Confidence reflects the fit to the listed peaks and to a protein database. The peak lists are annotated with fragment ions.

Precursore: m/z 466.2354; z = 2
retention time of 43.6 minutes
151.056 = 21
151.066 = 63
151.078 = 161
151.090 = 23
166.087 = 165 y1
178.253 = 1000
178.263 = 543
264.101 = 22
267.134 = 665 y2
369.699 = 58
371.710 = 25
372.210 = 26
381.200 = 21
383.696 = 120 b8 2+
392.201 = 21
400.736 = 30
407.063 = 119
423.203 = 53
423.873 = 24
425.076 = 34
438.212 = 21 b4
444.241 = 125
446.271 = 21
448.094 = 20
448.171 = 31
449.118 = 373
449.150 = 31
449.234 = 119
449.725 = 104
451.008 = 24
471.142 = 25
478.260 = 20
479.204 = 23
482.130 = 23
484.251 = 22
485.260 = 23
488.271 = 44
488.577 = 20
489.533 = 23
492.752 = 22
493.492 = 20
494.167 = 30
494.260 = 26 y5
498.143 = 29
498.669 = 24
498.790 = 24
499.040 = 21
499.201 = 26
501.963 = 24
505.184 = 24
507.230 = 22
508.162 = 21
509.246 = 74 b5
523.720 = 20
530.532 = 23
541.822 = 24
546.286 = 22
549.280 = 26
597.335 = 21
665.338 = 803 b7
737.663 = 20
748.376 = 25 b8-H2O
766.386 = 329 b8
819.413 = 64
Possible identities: {"SHNVAGVTF": "very high, 99%"}
Formula: C41H62N12O13; Theoretical neutral mass: 930.4559 Da; Precursor error: +0.3 ppm; Share of listed intensity explained: 37%; Protein match: Mitochondrial sodium/calcium exchanger protein (SLC8B1, Q6J4K2); Protein positions: 136-144; Species: Homo sapiens; Stretches of unproven order: S1-V4, G6-V7

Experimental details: The sample under study is from Homo sapiens. Recorded for this sample: material: brain tumor tissue; clinical group: medulloblastoma; extract: HLA class I immunoprecipitation (W6/32). Was there a digestion step? No, the peptides were measured without protease treatment. Acquisition details: instrument Orbitrap Fusion Lumos, fragmentation CID.